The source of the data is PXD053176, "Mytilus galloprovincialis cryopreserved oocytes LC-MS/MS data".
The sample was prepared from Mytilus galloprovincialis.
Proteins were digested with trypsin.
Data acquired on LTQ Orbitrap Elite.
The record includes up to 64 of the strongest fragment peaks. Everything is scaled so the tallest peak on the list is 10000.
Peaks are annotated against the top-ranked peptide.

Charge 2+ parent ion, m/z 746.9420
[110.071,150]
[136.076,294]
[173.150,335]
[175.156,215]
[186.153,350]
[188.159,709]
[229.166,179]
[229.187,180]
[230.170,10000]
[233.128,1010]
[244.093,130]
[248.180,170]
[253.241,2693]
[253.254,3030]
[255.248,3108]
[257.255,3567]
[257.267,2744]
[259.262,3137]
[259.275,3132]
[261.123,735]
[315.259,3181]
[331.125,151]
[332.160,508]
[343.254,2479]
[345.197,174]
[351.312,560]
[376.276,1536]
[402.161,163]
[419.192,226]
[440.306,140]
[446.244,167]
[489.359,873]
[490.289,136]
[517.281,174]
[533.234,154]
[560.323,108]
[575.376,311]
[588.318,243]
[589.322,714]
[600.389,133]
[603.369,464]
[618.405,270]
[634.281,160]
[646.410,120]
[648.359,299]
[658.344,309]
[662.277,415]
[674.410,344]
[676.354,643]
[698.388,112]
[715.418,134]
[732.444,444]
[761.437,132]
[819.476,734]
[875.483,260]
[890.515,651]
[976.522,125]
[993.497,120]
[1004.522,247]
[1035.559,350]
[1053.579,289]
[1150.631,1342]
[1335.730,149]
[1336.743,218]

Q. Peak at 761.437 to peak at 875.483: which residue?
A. It works out to 114.046, which fits asparagine (N) (residue mass 114.043).

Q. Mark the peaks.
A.
immonium Y: 136.08
cleaved tag: 230.17
a1: 315.26
int(SNE): 331.13
int(PYA): 332.16
b1: 343.25
y1: 376.28
int(ASNE): 402.16
int(PYAS): 419.19
b2: 440.31
y2: 489.36
int(PYASN): 533.23
a3: 575.38
y3-H2O: 600.39
b3: 603.37
y3: 618.41
a4: 646.41
int(PYASNE): 662.28
b4: 674.41
y4-NH3: 715.42
y4: 732.44
b5: 761.44
y5: 819.48
b6: 875.48
y6: 890.52
b7: 1004.52
y7-H2O: 1035.56
y7: 1053.58
y8: 1150.63

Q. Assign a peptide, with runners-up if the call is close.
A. [TMT6plex]-LPYASNEIK[TMT6plex], very high, 99%